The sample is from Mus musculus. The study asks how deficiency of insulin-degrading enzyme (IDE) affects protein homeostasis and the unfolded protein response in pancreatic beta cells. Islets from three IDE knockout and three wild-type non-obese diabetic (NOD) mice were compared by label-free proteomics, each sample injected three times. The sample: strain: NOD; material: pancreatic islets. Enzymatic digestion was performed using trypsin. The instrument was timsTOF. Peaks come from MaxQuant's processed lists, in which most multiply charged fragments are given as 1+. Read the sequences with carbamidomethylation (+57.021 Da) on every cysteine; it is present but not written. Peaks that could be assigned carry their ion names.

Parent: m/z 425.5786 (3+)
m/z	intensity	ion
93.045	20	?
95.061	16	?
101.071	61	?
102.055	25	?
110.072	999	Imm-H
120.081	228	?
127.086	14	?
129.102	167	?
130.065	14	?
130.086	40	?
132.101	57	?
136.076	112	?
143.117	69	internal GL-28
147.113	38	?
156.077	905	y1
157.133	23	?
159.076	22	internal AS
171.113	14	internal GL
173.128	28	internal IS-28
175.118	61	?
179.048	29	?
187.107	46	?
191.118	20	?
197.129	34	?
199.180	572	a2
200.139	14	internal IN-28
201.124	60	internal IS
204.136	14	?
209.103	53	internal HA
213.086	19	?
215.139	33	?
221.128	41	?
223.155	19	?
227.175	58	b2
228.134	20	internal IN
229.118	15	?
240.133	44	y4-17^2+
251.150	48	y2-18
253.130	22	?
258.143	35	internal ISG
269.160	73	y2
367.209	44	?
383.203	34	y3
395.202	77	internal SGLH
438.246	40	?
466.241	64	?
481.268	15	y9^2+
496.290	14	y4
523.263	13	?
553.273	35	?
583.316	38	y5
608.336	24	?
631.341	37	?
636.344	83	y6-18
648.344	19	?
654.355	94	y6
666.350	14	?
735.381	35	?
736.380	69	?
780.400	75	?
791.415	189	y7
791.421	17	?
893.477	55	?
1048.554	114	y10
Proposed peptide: LISGLHASINLH (confidence 0.99)
Modified residues: none | Chemical formula: C57H95N17O16 | Precursor mass error: -0.2 ppm | Share of listed intensity explained: 68% | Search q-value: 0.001 | Source protein: ERO1-like protein beta (Ero1b, Q8R2E9) | Species: Mus musculus | Neutral mass: 1273.714 Da